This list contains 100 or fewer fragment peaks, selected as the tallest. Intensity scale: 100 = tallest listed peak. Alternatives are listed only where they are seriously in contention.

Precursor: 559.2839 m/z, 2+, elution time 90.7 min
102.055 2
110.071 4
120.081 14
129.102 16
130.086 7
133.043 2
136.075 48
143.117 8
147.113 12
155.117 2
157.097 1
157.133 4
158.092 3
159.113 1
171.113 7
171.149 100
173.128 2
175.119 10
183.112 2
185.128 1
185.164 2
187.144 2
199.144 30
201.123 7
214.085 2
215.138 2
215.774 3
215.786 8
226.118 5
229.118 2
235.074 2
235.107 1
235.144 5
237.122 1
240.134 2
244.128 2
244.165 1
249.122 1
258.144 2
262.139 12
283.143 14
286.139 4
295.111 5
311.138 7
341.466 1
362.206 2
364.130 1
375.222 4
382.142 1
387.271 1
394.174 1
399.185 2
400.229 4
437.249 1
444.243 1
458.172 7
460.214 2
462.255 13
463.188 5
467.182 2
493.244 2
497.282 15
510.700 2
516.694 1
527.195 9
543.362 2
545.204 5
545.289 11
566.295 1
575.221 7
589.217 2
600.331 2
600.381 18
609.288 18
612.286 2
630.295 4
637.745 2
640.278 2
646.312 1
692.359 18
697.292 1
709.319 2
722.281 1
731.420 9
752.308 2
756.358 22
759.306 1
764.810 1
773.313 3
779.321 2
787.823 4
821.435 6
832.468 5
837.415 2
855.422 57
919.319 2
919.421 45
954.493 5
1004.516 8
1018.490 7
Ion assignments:
- y1+ +K, 147.113
- y2+ +D, 262.139
- y3+ +I, 375.222
- y4+ +S, 462.255
- y5+ +M[Oxidation], 609.288
- y6+ +F, 756.358
- y7+ +Y, 919.421
- y7++, 460.214
- y8+ +V, 1018.490
- b2+ +VV, 199.144
- b3+ +Y, 362.206
- y1-H2O+, 129.102
- y1-NH3+, 130.086
- y2-H2O+, 244.128
- y4-H2O+, 444.243
- y5-CH4SO+, 545.289
- y6-CH4SO+, 692.359
- y7-CH4SO+, 855.422
- y8-CH4SO+, 954.493
- a2+, 171.149
- int. SI-CO, 173.128
- int. SI-H2O, 183.112
- int. SI, 201.123
- int. ID, 229.118
- int. M[Oxidation]S, 235.074
- int. YF-CO, 283.143
- int. FM[Oxidation], 295.111
- int. YF, 311.138
- int. FM[Oxidation]S-H2O, 364.130
- int. FM[Oxidation]S, 382.142
- int. YFM[Oxidation], 458.172
- int. M[Oxidation]SID, 463.188
- int. YFM[Oxidation]S, 545.204
- immonium F, 120.081
- immonium Y, 136.075
Rank 1: VVYFM[Oxidation]SIDK
P(correct): 0.99
PTMs: oxidation on M5
Elemental formula: C52H80N10O15S
Calculated monoisotopic mass: 1116.5525 Da
Mass error: +0.6 ppm
Intensity explained: 70%
Bond coverage: 8 of 8

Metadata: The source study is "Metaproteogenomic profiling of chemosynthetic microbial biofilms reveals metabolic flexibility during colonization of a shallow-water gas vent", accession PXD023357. Metaproteogenomic study of filamentous chemosynthetic microbial biofilms at a shallow-water CO2/H2S gas vent, comparing a young biofilm (grown 4 days on glass slides) with an established filament community on rocks. One sample of each stage was analysed by label-free metaproteomics, with metagenomes used for protein identification. Proteolytic enzyme: trypsin.